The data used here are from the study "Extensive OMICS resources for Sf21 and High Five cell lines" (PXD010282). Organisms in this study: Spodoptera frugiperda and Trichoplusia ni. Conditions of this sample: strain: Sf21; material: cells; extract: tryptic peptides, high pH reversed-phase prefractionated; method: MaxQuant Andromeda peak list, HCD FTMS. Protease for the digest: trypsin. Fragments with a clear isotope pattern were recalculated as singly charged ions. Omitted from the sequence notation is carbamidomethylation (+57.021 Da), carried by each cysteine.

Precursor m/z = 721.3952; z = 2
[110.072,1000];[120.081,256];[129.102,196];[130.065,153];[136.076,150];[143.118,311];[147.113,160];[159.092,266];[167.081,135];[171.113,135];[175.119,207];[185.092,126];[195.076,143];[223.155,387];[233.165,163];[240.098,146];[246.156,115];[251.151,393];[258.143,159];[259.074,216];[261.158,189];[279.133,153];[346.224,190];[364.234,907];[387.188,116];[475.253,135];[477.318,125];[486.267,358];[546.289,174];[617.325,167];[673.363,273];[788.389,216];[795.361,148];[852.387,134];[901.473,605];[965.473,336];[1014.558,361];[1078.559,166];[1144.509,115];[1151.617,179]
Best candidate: LLHIIDSGIGM(+15.99)TR, probability 90%
Mods: oxidation on M11 | Calculated monoisotopic mass: 1440.7759 Da | Matched intensity: 49% | Cleavages seen: 4 of 12 | Neutral mass: 1440.776 Da
Peaks accounted for:
[110.072,1000] imm(H);[120.081,256] n/a;[129.102,196] n/a;[130.065,153] n/a;[136.076,150] n/a;[143.118,311] n/a;[147.113,160] n/a;[159.092,266] n/a;[167.081,135] n/a;[171.113,135] n/a;[175.119,207] y1;[185.092,126] n/a;[195.076,143] n/a;[223.155,387] n/a;[233.165,163] n/a;[240.098,146] n/a;[246.156,115] n/a;[251.151,393] n/a;[258.143,159] int(SGI);[259.074,216] n/a;[261.158,189] n/a;[279.133,153] n/a;[346.224,190] b3-18;[364.234,907] b3;[387.188,116] n/a;[475.253,135] n/a;[477.318,125] b4;[486.267,358] n/a;[546.289,174] n/a;[617.325,167] n/a;[673.363,273] y7-64;[788.389,216] y8-64;[795.361,148] n/a;[852.387,134] y8;[901.473,605] y9-64;[965.473,336] y9;[1014.558,361] y10-64;[1078.559,166] y10;[1144.509,115] n/a;[1151.617,179] y11-64